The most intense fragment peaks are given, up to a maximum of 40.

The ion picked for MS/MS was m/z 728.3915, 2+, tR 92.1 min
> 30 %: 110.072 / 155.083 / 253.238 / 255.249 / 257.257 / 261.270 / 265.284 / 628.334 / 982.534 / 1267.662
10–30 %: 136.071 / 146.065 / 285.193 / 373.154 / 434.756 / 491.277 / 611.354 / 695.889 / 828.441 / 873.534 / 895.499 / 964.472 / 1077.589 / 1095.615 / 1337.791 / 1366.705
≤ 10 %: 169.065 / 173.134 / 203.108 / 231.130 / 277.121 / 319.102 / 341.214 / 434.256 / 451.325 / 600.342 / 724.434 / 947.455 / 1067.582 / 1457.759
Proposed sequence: (tmtpro)-GEHPGLSIGDVA - 0.50; (tmtpro)-GEHPGLSLGDVA - 0.50
Mass alone cannot separate the I and L versions.
Measured neutral mass: 1454.768 Da
Fragment matches under the best match:
b10: 1267.662
imm(H): 110.072
b3: 628.334
b7: 982.534
b2: 491.277
b8-H2O: 1077.589
b8: 1095.615
b6: 895.499
y9: 828.441
b11: 1366.705
a3: 600.342

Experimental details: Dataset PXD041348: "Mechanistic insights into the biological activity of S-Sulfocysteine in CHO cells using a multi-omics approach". The sample was taken from Cricetulus griseus. Experimental condition: run type: fraction series; strain: CHO-K1 GS; material: cells; extract: tryptic peptides, high pH reversed-phase fraction; fraction: fraction 1. Digestion enzyme: trypsin. Instrument used: timsTOF Pro.